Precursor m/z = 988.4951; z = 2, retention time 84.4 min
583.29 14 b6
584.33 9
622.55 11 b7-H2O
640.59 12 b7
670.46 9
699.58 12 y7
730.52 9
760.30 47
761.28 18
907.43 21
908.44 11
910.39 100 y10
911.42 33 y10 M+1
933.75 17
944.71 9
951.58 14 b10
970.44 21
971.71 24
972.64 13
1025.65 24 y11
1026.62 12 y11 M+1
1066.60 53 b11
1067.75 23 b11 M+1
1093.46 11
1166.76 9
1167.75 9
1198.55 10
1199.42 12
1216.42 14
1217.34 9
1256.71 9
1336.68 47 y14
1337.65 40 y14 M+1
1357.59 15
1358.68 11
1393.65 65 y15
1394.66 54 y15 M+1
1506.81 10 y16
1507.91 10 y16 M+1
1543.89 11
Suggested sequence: AVGELLGPTLDPGGPAFGGNH
Probability correct: 90%
Mods: none
Precursor error: -2.2 ppm
Matched intensity: 62%
Cleavages seen: 6 of 20
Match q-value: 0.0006
Precursor neutral mass: 1974.976 Da
Residues the ladder does not order: A1-L5, P8-L10, P12-G14, P15-H21

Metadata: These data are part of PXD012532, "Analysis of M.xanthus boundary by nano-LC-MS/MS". Source species: Myxococcus xanthus DK 1622. Proteomics of Myxococcus xanthus colony boundaries formed between wild-type DK1622 and the incompatible immunity mutant ΔMXAN_0049 on agar plates. Cells from the boundary zone are compared with cells from non-boundary interaction zones (DK1622 against DK1622 and ΔMXAN_0049 against ΔMXAN_0049), with three biological replicates each. Experimental condition: strain: DK1622; material: colony cells from interaction zone; medium: CTT agar (1.5%); pairing: wild type with wild type (non-boundary); genotype: wild type. Digestion was done with trypsin. The mass spectrometer used was LTQ Orbitrap Velos, with CID as the fragmentation method. The fragment scans are low resolution (about ±0.5 m/z).